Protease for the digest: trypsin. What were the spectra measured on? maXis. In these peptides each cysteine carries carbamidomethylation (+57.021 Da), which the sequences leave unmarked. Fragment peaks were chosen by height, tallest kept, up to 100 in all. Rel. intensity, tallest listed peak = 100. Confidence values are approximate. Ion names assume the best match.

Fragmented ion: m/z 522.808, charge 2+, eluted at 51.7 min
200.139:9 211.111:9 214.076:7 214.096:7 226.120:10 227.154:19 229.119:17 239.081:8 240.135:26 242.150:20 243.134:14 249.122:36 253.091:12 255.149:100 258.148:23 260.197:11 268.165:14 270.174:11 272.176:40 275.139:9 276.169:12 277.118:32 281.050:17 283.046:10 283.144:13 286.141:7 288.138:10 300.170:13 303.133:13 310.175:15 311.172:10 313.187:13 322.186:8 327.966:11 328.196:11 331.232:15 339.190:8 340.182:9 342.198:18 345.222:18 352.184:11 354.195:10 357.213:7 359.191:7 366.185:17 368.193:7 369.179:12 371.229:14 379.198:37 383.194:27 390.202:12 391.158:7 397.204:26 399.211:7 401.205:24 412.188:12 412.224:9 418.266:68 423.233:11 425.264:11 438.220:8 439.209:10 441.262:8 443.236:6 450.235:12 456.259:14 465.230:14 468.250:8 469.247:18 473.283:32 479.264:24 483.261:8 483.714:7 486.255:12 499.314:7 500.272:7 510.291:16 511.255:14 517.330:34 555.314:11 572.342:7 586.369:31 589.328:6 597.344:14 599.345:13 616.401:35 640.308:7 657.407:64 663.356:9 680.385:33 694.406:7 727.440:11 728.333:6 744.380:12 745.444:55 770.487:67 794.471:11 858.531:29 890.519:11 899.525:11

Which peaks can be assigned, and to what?
260.197 = y2, 272.176 = a2, 300.170 = b2, 331.232 = y3, 418.266 = y4, 517.330 = y5, 616.401 = y6, 727.440 = y7-H2O, 745.444 = y7, 858.531 = y8

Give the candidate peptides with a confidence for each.
WLEVVSALK, probability 99%

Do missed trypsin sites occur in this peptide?
None were missed.

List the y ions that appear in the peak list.
y2, y3, y4, y5, y6, y7 and y8.

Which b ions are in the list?
b2.

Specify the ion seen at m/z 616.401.
Identity of m/z 616.401: y6 - the last 6 residues (VVSALK), charge 1+.